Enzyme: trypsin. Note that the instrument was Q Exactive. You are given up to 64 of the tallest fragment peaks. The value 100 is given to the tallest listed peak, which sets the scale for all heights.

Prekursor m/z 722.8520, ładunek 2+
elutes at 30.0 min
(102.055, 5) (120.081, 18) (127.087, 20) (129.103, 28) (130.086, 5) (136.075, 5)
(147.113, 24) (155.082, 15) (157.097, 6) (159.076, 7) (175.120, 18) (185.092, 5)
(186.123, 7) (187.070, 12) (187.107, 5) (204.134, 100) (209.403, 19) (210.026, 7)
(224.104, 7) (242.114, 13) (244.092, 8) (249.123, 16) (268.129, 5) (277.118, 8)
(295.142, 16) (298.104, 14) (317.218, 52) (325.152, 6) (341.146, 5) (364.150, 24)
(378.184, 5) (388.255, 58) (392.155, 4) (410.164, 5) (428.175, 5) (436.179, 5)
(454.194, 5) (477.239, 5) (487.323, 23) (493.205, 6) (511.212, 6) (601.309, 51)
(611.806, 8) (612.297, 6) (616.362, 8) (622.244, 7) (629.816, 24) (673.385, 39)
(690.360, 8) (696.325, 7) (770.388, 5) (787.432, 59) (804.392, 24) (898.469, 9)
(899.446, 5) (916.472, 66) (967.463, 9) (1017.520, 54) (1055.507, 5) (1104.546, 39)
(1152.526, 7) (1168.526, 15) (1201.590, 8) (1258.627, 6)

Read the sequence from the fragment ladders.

The uncharged mass of the precursor at m/z 722.8520 (2+) is 1443.689 Da.

y-ion series, C-terminus onward, starting at 19.018 (water plus a proton):
y1 147.113: +128.095 = K
y2 204.134: +57.021 = G
y3 317.218: +113.084 = L/I
y4 388.255: +71.037 = A
y5 487.323: +99.068 = V
y6 616.362: +129.039 = E
y7 673.385: +57.023 = G
y8 787.432: +114.047 = N
y9 916.472: +129.040 = E
y10 1017.520: +101.048 = T
y11 1104.546: +87.026 = S
y12 1201.590: +97.044 = P
y13 1258.627: +57.037 = G
Final y -> MH+: 186.07 = maybe W, or A + D, or E + G; order not shown

Stepping through the b ions from the N-terminus, beginning from a proton (1.007):
b? 187.070: +186.063 = maybe W, or A + D, or E + G; order not shown
b? 244.092: +57.022 = G
b? 341.146: +97.054 = P
b? 428.175: +87.029 = S

Together the steps give <186.063>GPSTENGEVALGK, with each open stretch written as its mass. L stands for leucine or isoleucine, which have the same mass.

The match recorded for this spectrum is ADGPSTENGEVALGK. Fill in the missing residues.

AD weighs 186.064, for the gap of 186.063.
The whole peptide comes to 1443.684 Da, against 1443.689 measured.

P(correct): 99%
Ion assignments: 204.134: y2, 916.472: y9, 787.432: y8, 388.255: y4, 1017.520: y10, 317.218: y3, 601.309: y12(2+), 673.385: y7, 1104.546: y11, 129.103: y1-18, 147.113: y1, 629.816: y13(2+), 487.323: y5, 127.087: int GP-28, 155.082: int GP, 242.114: int GPS, 187.070: b2, 898.469: y9-18, 244.092: b3, 1201.590: y12, 616.362: y6, 159.076: a2, 224.104: int GPS-18, 186.123: y2-18, 511.212: b6-18, 1258.627: y13, 157.097: int PS-28, 428.175: b5, 899.446: y9-17, 187.107: y2-17, 130.086: y1-17, 341.146: b4, 410.164: b5-18, 185.092: int PS, 102.055: E immonium